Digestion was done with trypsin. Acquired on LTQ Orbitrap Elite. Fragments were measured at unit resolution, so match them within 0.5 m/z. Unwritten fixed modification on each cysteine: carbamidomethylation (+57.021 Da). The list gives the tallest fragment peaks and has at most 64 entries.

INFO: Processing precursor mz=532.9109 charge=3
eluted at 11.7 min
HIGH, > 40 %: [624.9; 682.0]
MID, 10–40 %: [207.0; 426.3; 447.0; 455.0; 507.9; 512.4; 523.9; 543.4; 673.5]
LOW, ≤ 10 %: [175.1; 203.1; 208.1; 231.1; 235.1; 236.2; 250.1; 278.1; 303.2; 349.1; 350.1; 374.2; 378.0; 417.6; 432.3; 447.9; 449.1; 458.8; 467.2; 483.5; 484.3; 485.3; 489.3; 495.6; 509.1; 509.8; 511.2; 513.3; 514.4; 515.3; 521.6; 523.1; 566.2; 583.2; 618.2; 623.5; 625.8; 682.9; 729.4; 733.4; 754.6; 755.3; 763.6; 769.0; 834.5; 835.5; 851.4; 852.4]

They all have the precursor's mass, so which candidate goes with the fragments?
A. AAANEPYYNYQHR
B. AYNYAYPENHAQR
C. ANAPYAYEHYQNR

Answer: B

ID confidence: 99%
Matched peaks: 303.2 -> y2, 851.4 -> y7, 426.3 -> y7++, 507.9 -> y8++, 543.4 -> y9++, 624.9 -> y10++, 682.0 -> y11++, 455.0 -> y11+++, 763.6 -> y12++, 235.1 -> b2, 349.1 -> b3, 512.4 -> b4, 583.2 -> b5, 673.5 -> y11-NH3++, 566.2 -> b5-NH3, 207.0 -> a2, 350.1 -> b3 isotope, 513.3 -> b4 isotope